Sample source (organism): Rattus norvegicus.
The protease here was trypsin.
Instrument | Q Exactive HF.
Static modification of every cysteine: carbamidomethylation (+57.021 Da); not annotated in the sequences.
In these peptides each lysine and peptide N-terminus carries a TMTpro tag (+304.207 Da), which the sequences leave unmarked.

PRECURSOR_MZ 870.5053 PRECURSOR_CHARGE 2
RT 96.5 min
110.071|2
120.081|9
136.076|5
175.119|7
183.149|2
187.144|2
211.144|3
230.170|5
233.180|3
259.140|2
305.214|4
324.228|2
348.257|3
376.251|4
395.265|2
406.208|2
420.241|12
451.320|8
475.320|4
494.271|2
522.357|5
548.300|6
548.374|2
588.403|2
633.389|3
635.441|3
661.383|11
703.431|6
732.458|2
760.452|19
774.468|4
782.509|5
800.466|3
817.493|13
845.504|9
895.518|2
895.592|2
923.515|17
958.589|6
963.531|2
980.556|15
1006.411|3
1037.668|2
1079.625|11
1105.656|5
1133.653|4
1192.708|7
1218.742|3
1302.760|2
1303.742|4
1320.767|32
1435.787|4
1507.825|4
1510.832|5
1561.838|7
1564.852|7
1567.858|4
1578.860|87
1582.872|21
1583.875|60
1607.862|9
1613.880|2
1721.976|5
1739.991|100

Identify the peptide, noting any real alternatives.
DQLVYPLLAFTR
Confidence in the match: 0.99

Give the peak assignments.
120.081: imm F
136.076: imm Y
175.119: y1
259.140: y2-NH3
305.214: intact tag
324.228: internal PLL
395.265: internal PLLA
406.208: y3-NH3
420.241: b1
494.271: y4
548.300: b2
633.389: a3
661.383: b3
732.458: a4
760.452: b4
800.466: y7-NH3
817.493: y7
895.518: a5
923.515: b5
963.531: y8-NH3
980.556: y8
1079.625: y9
1105.656: a7
1133.653: b7
1192.708: y10
1302.760: y11-H2O
1303.742: y11-NH3
1320.767: y11
1739.991: parent

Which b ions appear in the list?
b1, b2, b3, b4, b5 and b7.